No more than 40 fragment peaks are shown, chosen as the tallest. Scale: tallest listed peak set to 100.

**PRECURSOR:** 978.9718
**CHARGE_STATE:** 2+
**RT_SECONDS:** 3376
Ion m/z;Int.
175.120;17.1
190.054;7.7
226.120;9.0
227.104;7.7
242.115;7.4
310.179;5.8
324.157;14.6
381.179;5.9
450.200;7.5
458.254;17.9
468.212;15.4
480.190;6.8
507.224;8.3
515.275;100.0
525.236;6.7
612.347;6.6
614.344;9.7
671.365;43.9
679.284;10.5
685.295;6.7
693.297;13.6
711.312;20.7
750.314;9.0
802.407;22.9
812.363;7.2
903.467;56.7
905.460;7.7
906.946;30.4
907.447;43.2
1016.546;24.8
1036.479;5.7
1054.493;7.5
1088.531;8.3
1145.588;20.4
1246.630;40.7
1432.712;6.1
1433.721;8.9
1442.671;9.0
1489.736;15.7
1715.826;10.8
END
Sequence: SGPPEGWTELTMGVGPWR (prob. 0.99)
Elemental formula: C88H129N23O26S
Theoretical neutral mass: 1955.9200 Da
Share of listed intensity explained: 80%
Protein's organism: Homo sapiens
Precursor neutral mass: 1955.929 Da
Stretches of unproven order: S1-G2, P4-E5, P16-W17
Assignments:
175.120 → y1
227.104 → int PE
242.115 → b3
324.157 → int PPE
381.179 → int GPPE
450.200 → b5-H2O
458.254 → y3
468.212 → b5
507.224 → b6-H2O
515.275 → y4
525.236 → b6
614.344 → y5
671.365 → y6
693.297 → b7-H2O
711.312 → b7
802.407 → y7
812.363 → b8
906.946 → y16++
907.447 → y16++ isotope
1016.546 → y9
1036.479 → b10-H2O
1054.493 → b10
1145.588 → y10
1246.630 → y11
1432.712 → y12
1433.721 → y12 isotope
1442.671 → b14
1489.736 → y13
1715.826 → y15

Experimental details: Organism of origin: Homo sapiens. Fragment ions were generated by HCD.